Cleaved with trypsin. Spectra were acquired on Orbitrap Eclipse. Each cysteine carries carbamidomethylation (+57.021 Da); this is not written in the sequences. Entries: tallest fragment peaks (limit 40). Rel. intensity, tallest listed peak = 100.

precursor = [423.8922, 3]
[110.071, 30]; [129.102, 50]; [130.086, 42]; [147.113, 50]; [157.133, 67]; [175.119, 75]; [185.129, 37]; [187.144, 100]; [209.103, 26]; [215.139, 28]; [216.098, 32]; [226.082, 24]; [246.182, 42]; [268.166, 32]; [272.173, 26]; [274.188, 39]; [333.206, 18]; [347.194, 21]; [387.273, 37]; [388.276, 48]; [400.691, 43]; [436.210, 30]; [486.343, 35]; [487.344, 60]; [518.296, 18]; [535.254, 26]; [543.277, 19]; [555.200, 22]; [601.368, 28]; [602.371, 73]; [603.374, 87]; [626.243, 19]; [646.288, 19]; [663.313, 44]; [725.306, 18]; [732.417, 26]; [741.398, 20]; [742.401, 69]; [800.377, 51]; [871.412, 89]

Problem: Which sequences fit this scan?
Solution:
#1 LATIAHQCEVK: high

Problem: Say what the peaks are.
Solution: {"110.07": "immonium H", "129.10": "y1-18", "130.09": "y1-17", "147.11": "y1", "157.13": "a2", "185.13": "b2", "246.18": "y2", "268.17": "b3-18", "400.69": "y6^2", "436.21": "y7^2", "535.25": "y4", "543.28": "y9^2", "555.20": "internal-HQCE", "646.29": "y5-17", "663.31": "y5", "800.38": "y6", "871.41": "y7"}

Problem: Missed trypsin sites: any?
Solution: None were missed.